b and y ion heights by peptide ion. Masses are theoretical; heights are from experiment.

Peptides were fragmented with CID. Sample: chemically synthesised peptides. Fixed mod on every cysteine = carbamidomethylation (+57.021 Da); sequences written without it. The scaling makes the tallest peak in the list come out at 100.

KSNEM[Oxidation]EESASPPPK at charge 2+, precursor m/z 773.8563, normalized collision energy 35
438.2711 100 y4
1109.4415 91 b10
341.2183 43 y3
683.3723 23 y7
1088.4928 22 y10
941.4575 18 y9
1418.6104 17 y13
812.4149 16 y8
525.3031 16 y5
1022.4095 14 b9
864.3404 12 b7
1206.4943 11 b11
1331.5784 10 y12
709.8088 9 y13^2
735.2978 7 b6
459.2198 6 b4
596.3402 6 y6
244.1656 6 y2
951.3724 5 b8
342.1898 4 y7^2
609.2714 3 y11^2
1217.5354 3 y11
700.8035 3 b13^2
606.2552 3 b5
1400.5999 2 b13
603.7508 2 b11^2
1303.5471 2 b12
471.2324 1 y9^2
330.1772 1 b3
555.2244 1 b10^2
476.1898 1 b8^2

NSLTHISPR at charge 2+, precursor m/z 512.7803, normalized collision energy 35
710.3944 100 y6
359.2037 78 y3
609.3467 69 y5
472.2878 60 y4
666.3569 51 b6
412.2429 45 y7^2
455.7589 36 y8^2
315.1663 21 b3
553.2729 21 b5
823.4785 21 y7
355.7008 19 y6^2
305.1770 18 y5^2
753.3890 18 b7
272.1717 17 y2
416.2140 15 b4
202.0822 8 b2
175.1190 5 y1
850.4418 1 b8
277.1401 1 b5^2
910.5105 1 y8
425.7245 1 b8^2
377.1981 1 b7^2

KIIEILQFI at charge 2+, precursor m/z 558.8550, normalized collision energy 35
597.3970 100 b5
838.5397 80 b7
520.3130 76 y4
493.3077 62 b8^2
279.1703 50 y2
710.4811 45 b6
985.6081 32 b8
407.2289 26 y3
484.3130 23 b4
762.4396 19 y6
355.2704 18 b3
633.3970 12 y5
242.1863 10 b2
419.7735 5 b7^2
875.5237 3 y7
988.6077 1 y8
299.2021 1 b5^2

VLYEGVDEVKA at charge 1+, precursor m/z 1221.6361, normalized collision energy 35
905.4251 100 b8
1004.4935 69 b9
1009.4836 45 y9
717.3777 38 y7
776.3825 32 b7
1132.5885 24 b10
846.4203 24 y8
661.3555 17 b6
562.2871 12 b5
446.2609 9 y4
561.2878 8 y5
505.2657 5 b4
1122.5677 4 y10
660.3563 4 y6
376.2231 2 b3

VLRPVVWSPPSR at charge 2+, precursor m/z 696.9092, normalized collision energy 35
1024.5575 100 y9
937.5618 34 b8
369.2609 25 b3
729.3679 13 y6
456.2565 13 y4
543.2885 9 y5
828.4363 9 y7
1218.6993 9 b11
850.5298 8 b7
664.4504 8 b6
590.8329 6 y10^2
647.3749 5 y11^2
927.5047 2 y8
565.3820 2 b5
512.7823 2 y9^2
466.3136 1 b4
213.1598 1 b2
359.2037 1 y3
1034.6145 1 b9
566.3373 1 b10^2
469.2845 1 b8^2
1131.6674 1 b10
464.2560 1 y8^2
517.8109 1 b9^2
425.7685 1 b7^2
609.8533 1 b11^2
262.1510 1 y2
365.1876 1 y6^2
1180.6586 1 y10
1293.7427 1 y11

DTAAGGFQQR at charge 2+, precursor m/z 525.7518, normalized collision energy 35
692.3475 100 y6
417.7145 61 y8^2
359.1561 41 b4
763.3846 38 y7
635.3260 33 y5
288.1190 27 b3
416.1776 21 b5
431.2361 19 y3
578.3045 15 y4
473.1991 13 b6
834.4217 11 y8
303.1775 11 y2
468.2383 10 y9^2
620.2675 10 b7
382.1959 9 y7^2
217.0819 6 b2
748.3260 5 b8
876.3846 5 b9
346.6774 4 y6^2
175.1190 4 y1
318.1666 1 y5^2